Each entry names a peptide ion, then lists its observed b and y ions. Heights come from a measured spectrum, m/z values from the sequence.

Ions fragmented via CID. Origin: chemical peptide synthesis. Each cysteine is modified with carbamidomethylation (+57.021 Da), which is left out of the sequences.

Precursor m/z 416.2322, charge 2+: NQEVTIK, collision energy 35
[147.1128,69] = y1
[243.1088,396] = b2
[260.1969,138] = y2
[359.2107,138] = y6(2+)
[361.2445,259] = y3
[372.1514,138] = b3
[460.3130,241] = y4
[471.2198,86] = b4
[572.2675,86] = b5
[589.3555,1000] = y5
[685.3515,34] = b6
[717.4141,34] = y6

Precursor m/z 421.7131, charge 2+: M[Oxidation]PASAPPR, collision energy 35
[175.1190,140] = y1
[245.0954,580] = b2
[272.1717,70] = y2
[299.6690,20] = y6(2+)
[316.1326,370] = b3
[348.1954,190] = y7(2+)
[369.2245,990] = y3
[403.1646,310] = b4
[440.2616,370] = y4
[474.2017,180] = b5
[527.2936,1000] = y5
[571.2545,20] = b6
[598.3307,680] = y6
[668.3073,110] = b7
[695.3835,190] = y7

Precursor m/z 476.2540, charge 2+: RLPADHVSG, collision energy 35
[262.1397,20] = y3
[270.1924,20] = b2
[345.6877,1000] = b6(2+)
[395.2219,950] = b7(2+)
[399.1987,40] = y4
[438.7379,450] = b8(2+)
[553.3093,110] = b5
[682.3155,20] = y7
[690.3682,260] = b6
[789.4366,20] = b7

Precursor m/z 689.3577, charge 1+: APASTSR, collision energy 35
[240.1343,180] = b3
[262.1510,190] = y2
[327.1663,260] = b4
[363.1987,140] = y3
[428.2140,230] = b5
[450.2307,1000] = y4
[515.2460,280] = b6
[521.2678,990] = y5
[618.3206,230] = y6

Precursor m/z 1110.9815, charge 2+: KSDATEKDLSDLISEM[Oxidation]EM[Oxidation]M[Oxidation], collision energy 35
[331.1612,16] = b3
[589.1666,94] = y4
[632.2886,47] = b6
[652.3224,16] = b12(2+)
[718.2092,31] = y5
[752.3805,16] = b14(2+)
[760.3835,94] = b7
[805.2413,297] = y6
[816.9018,31] = b15(2+)
[875.4105,109] = b8
[890.4195,31] = b16(2+)
[910.3859,31] = y15(2+)
[918.3253,94] = y7
[945.9045,188] = y16(2+)
[954.9408,47] = b17(2+)
[988.4946,156] = b9
[1003.4180,16] = y17(2+)
[1028.4585,172] = b18(2+)
[1031.4094,172] = y8
[1046.9340,1000] = y18(2+)
[1075.5266,125] = b10
[1146.4363,31] = y9
[1190.5536,250] = b11
[1233.4684,62] = y10
[1303.6376,141] = b12
[1346.5524,78] = y11
[1416.7217,641] = b13
[1461.5793,31] = y12
[1503.7537,78] = b14
[1589.6743,47] = y13
[1632.7963,109] = b15
[1779.8317,31] = b16
[1890.8018,47] = y16
[1908.8743,31] = b17

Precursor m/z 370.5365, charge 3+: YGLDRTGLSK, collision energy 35
[147.1128,20] = y1
[221.0921,60] = b2
[331.2032,50] = y6(2+)
[347.2289,20] = y3
[353.6796,10] = b6(2+)
[388.7167,110] = y7(2+)
[404.2504,40] = y4
[445.2587,440] = y8(2+)
[449.2031,50] = b4
[473.7694,1000] = y9(2+)
[482.2484,10] = b9(2+)
[505.2980,30] = y5

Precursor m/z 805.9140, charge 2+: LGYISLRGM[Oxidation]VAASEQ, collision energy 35
[276.1190,40] = y2
[334.1761,60] = b3
[363.1510,170] = y3
[434.1881,160] = y4
[447.2602,40] = b4
[505.2253,210] = y5
[534.2922,30] = b5
[539.2715,10] = y10(2+)
[553.8050,30] = b10(2+)
[582.7875,10] = y11(2+)
[589.3235,80] = b11(2+)
[604.2937,130] = y6
[624.8421,180] = b12(2+)
[639.3295,30] = y12(2+)
[647.3763,50] = b6
[668.3581,100] = b13(2+)
[720.8612,70] = y13(2+)
[732.8794,260] = b14(2+)
[749.3719,20] = y14(2+)
[751.3291,30] = y7
[860.4988,50] = b8
[964.4517,150] = y9
[1007.5342,270] = b9
[1077.5358,80] = y10
[1106.6027,750] = b10
[1164.5677,250] = y11
[1177.6398,620] = b11
[1248.6769,1000] = b12
[1277.6519,30] = y12
[1335.7090,250] = b13
[1464.7516,240] = b14

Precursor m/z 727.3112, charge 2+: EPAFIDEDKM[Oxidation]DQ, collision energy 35
[227.1026,10] = b2
[262.1034,70] = y2
[391.1553,30] = y6(2+)
[409.1388,50] = y3
[445.2082,20] = b4
[505.2108,40] = y8(2+)
[537.2337,110] = y4
[558.2922,50] = b5
[578.7450,140] = y9(2+)
[596.7632,50] = b10(2+)
[614.2635,100] = y10(2+)
[652.2607,230] = y5
[654.2767,170] = b11(2+)
[662.7899,70] = y11(2+)
[673.3192,40] = b6
[781.3033,210] = y6
[802.3618,30] = b7
[896.3302,1000] = y7
[917.3887,20] = b8
[1009.4142,460] = y8
[1045.4836,30] = b9
[1156.4827,100] = y9
[1192.5190,110] = b10
[1227.5198,30] = y10
[1307.5460,80] = b11

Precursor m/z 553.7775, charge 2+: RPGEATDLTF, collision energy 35
[166.0863,50] = y1
[254.1611,20] = b2
[267.1339,130] = y2
[420.7141,50] = b8(2+)
[440.2252,20] = b4
[471.2380,1000] = b9(2+)
[511.2623,10] = b5
[612.3100,20] = b6
[727.3369,30] = b7
[840.4210,270] = b8
[853.3938,10] = y8
[941.4687,300] = b9

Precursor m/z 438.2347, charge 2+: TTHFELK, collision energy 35
[147.1128,60] = y1
[203.1026,100] = b2
[260.1969,510] = y2
[337.1870,1000] = y5(2+)
[340.1616,70] = b3
[387.7109,170] = y6(2+)
[389.2395,40] = y3
[487.2299,40] = b4
[536.3079,220] = y4
[616.2725,440] = b5
[673.3668,420] = y5
[729.3566,90] = b6
[774.4145,10] = y6

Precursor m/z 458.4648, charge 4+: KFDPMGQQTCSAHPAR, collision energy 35
[175.1190,10] = y1
[213.4505,20] = y6(3+)
[244.6288,10] = b4(2+)
[276.1707,170] = b2
[300.4766,30] = y8(3+)
[310.1490,30] = b5(2+)
[319.6721,10] = y6(2+)
[338.6598,90] = b6(2+)
[343.2088,110] = y3
[385.8490,90] = y10(3+)
[391.1976,120] = b3
[399.6874,340] = y7(2+)
[402.6891,150] = b7(2+)
[404.8561,240] = y11(3+)
[450.2112,1000] = y8(2+)
[466.7184,90] = b8(2+)
[480.8872,80] = y13(3+)
[488.2504,200] = b4
[496.8835,110] = b13(3+)
[514.2405,600] = y9(2+)
[517.2422,70] = b9(2+)
[519.2296,20] = y14(3+)
[529.2344,20] = b14(3+)
[568.2523,20] = y15(3+)
[578.2698,60] = y10(2+)
[606.7806,130] = y11(2+)
[619.2908,270] = b5
[638.3369,10] = y6
[640.7736,40] = b11(2+)
[676.3123,80] = b6
[720.8271,20] = y13(2+)
[804.3709,40] = b7

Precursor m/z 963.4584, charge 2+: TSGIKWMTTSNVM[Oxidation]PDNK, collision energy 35
[359.1925,143] = b4
[473.2354,1000] = y4
[487.2875,71] = b5
[620.2708,357] = y5
[673.3668,571] = b6
[719.3392,143] = y6
[775.8707,143] = b14(2+)
[784.3658,571] = y13(2+)
[804.4073,571] = b7
[833.3822,214] = y7
[840.9078,71] = y14(2+)
[869.4186,357] = y15(2+)
[890.4056,214] = b16(2+)
[905.4550,357] = b8
[920.4142,643] = y8
[1006.5026,214] = b9
[1021.4619,357] = y9
[1093.5347,143] = b10
[1122.5095,643] = y10
[1207.5776,143] = b11
[1253.5500,857] = y11
[1306.6460,643] = b12
[1439.6294,857] = y12
[1453.6814,1000] = b13
[1550.7341,143] = b14
[1567.7244,143] = y13
[1665.7611,500] = b15

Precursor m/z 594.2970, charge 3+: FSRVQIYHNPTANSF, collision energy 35
[235.1077,40] = b2
[253.1183,70] = y2
[367.1612,30] = y3
[438.1983,20] = y4
[447.7452,20] = b7(2+)
[516.2747,30] = b8(2+)
[539.2460,460] = y5
[573.2961,640] = b9(2+)
[582.2776,10] = y10(2+)
[618.3358,30] = b5
[621.8226,20] = b10(2+)
[636.2988,10] = y6
[672.3464,250] = b11(2+)
[707.8649,520] = b12(2+)
[731.4199,10] = b6
[750.3417,10] = y7
[764.8864,710] = b13(2+)
[808.4024,1000] = b14(2+)
[817.4077,30] = y14(2+)

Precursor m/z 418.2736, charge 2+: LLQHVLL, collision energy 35
[132.1019,90] = y1
[227.1754,100] = b2
[245.1860,170] = y2
[296.1843,140] = b5(2+)
[305.1896,10] = y5(2+)
[344.2544,100] = y3
[352.7263,1000] = b6(2+)
[355.2340,40] = b3
[361.7316,70] = y6(2+)
[481.3133,20] = y4
[492.2929,10] = b4
[591.3613,100] = b5
[609.3719,130] = y5
[704.4454,270] = b6
[722.4559,40] = y6